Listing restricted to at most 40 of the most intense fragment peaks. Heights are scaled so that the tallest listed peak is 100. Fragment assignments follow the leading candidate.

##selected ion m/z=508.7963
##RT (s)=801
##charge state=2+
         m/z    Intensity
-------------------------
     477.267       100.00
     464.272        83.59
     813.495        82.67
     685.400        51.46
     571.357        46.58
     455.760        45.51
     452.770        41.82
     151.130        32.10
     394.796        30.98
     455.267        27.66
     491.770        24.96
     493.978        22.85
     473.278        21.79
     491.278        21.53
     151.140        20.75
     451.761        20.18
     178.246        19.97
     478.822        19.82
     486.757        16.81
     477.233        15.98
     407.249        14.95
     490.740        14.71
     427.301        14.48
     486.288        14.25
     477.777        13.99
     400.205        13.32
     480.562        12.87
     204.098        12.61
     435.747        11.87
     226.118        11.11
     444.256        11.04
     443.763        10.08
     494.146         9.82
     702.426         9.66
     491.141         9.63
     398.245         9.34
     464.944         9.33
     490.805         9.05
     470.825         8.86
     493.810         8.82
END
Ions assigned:
* 464.272 = b8(2+)
* 813.495 = b7
* 685.400 = b6
* 571.357 = b5
* 455.760 = b8-17(2+)
* 455.267 = b8-18(2+)
* 407.249 = b7(2+)
* 204.098 = y2
* 398.245 = b7-18(2+)
Match: VRTTINKNA 0.99
Molecular formula: C42H77N15O14; Organism: Homo sapiens; Order not shown by the fragments: V1-I5

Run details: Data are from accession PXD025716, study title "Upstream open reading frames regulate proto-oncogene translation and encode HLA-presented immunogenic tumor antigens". Derived from Homo sapiens. Experimental condition: material: CD34-enriched hematopoietic progenitor cells from mobilized blood; clinical group: benign (no hematological malignancy); extract: HLA class I peptides (W6/32 immunoaffinity); method: nano-LC-MS/MS, Orbitrap Fusion Lumos, CID, positive. The samples were not digested with a protease. For these spectra the fragmentation method was CID.